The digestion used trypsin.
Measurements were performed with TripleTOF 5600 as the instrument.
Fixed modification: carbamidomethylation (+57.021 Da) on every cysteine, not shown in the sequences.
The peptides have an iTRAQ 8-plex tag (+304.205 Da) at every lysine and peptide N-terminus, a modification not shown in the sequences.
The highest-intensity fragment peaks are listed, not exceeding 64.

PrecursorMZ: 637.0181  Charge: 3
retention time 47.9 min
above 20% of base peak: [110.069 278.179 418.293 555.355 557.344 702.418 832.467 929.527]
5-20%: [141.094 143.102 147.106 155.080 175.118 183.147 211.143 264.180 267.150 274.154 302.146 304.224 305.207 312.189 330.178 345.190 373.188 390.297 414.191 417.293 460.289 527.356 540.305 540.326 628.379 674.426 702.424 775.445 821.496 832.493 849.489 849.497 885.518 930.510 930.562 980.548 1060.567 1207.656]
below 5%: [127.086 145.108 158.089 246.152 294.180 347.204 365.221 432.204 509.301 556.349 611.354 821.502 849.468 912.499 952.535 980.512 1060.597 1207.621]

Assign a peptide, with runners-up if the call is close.
  LHFFMPGFAPLTAR (99%)

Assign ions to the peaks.
110.069 imm. H | 127.086 internal PG-CO | 155.080 internal PG | 158.089 y1-NH3 | 175.118 y1 | 211.143 internal PL | 246.152 y2 | 278.179 b2++ | 294.180 internal PLT-H2O | 312.189 internal PLT | 330.178 y3-NH3 | 347.204 y3 | 373.188 internal PGFA | 390.297 a1 | 418.293 b1 | 432.204 internal HFF | 460.289 y4 | 527.356 a2 | 540.305 y5-NH3 | 555.355 b2 | 557.344 y5 | 611.354 y6-NH3 | 628.379 y6 | 674.426 a3 | 702.424 b3 | 775.445 y7 | 821.496 a4 | 832.467 y8 | 849.489 b4 | 912.499 y9-NH3 | 929.527 y9 | 952.535 a5 | 980.548 b5 | 1060.567 y10 | 1207.621 y11

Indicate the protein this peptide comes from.
Tubulin beta-3 chain (Tubb3, Q9ERD7), residues 263 to 276 (other genes whose proteins hold it: 1).

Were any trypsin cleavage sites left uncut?
Zero.

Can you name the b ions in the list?
b1, b2, b3, b4 and b5.

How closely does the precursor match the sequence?
m/z (calc) = 637.0202; error = -3.3 ppm.